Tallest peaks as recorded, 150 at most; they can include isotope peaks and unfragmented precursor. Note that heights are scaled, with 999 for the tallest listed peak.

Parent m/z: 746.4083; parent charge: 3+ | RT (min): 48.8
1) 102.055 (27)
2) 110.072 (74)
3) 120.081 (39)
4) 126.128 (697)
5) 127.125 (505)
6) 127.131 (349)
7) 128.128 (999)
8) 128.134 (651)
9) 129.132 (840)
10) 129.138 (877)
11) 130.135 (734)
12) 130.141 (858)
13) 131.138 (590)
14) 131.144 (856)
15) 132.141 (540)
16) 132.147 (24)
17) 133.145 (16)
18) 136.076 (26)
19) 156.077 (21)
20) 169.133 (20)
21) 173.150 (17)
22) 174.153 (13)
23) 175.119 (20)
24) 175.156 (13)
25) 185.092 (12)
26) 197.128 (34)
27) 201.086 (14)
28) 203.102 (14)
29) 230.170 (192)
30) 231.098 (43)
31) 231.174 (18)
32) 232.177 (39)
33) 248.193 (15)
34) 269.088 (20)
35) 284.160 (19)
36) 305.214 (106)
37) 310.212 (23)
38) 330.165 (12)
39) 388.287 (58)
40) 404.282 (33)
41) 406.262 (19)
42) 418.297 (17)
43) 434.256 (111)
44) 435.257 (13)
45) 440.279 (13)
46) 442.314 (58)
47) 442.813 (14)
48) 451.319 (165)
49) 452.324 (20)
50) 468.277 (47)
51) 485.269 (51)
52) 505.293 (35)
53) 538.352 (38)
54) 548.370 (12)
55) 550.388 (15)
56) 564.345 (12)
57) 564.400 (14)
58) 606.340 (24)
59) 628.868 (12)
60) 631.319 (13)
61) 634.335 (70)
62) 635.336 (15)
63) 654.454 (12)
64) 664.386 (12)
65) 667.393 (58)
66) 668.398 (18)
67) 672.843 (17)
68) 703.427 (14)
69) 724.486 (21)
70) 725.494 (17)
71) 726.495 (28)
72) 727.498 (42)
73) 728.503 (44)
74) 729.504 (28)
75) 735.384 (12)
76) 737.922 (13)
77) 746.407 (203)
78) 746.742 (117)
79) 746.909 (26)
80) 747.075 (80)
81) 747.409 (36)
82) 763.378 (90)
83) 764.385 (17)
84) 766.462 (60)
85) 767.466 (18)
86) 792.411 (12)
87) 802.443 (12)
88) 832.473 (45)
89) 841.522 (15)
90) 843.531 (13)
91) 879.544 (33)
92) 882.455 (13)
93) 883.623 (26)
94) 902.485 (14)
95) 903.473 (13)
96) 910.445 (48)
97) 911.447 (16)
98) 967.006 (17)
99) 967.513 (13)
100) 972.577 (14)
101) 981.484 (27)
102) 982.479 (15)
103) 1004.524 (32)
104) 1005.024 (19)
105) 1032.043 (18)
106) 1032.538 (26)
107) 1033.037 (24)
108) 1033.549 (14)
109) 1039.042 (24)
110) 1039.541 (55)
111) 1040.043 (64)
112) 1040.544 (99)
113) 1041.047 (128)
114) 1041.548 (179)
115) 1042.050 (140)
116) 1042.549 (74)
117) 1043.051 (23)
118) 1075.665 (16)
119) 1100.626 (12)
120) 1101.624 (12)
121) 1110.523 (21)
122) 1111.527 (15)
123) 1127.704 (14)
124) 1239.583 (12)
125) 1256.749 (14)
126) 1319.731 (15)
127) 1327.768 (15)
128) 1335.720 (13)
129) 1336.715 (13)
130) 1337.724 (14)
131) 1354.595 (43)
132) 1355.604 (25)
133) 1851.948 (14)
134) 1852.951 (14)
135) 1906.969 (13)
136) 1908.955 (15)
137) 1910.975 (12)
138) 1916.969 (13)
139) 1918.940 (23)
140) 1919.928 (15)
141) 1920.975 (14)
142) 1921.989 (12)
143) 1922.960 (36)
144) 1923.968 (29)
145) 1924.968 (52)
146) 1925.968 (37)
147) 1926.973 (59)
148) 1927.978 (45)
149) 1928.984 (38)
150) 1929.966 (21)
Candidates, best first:
1. [+304.2071]-EAEEFAEEDK[+304.2071]K[+304.2071] (confident, 99%)
Modified residues: a TMTpro tag on the N-terminus, a TMTpro tag on K10 and a TMTpro tag on K11 | Calculated mass: 2236.2045 Da | Explained intensity: 77% | Observed mass: 2236.203 Da
Fragment matches:
ion	m/z
y1	451.319
y2	883.623
y2²⁺	442.314
y4²⁺	564.345
y5²⁺	628.868
y6	1327.768
y6²⁺	664.386
y7²⁺	737.922
y8²⁺	802.443
y10²⁺	902.485
b1	434.256
b2	505.293
b3	634.335
b4	763.378
b5	910.445
b6	981.484
b7	1110.523
b9	1354.595
a1	406.262
a3	606.340
a4	735.384
a5	882.455
precursor³⁺	746.407
imm E	102.055
imm F	120.081
cleaved tag	305.214
reporter ion	126.128
reporter ion	127.125
reporter ion	127.131
reporter ion	128.128
reporter ion	128.134
reporter ion	129.132
reporter ion	129.138
reporter ion	130.135
reporter ion	130.141
reporter ion	131.138
reporter ion	131.144
reporter ion	132.141
reporter ion	132.147
reporter ion	133.145
b1 iso1	435.257
y2²⁺ iso1	442.813
y1 iso1	452.324
b3 iso1	635.336
precursor³⁺ iso1	746.742
precursor³⁺ iso2	747.075
precursor³⁺ iso3	747.409
b4 iso1	764.385
b5 iso1	911.447
b6 iso1	982.479
b7 iso1	1111.527
b9 iso1	1355.604

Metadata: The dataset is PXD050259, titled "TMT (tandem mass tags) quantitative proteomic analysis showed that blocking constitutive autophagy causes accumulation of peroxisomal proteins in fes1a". The sample material stems from Arabidopsis thaliana. Experimental condition: material: seedlings; medium: MS solid medium. Proteins were cut into peptides with trypsin. MS/MS on Q Exactive HF, fragmentation by HCD.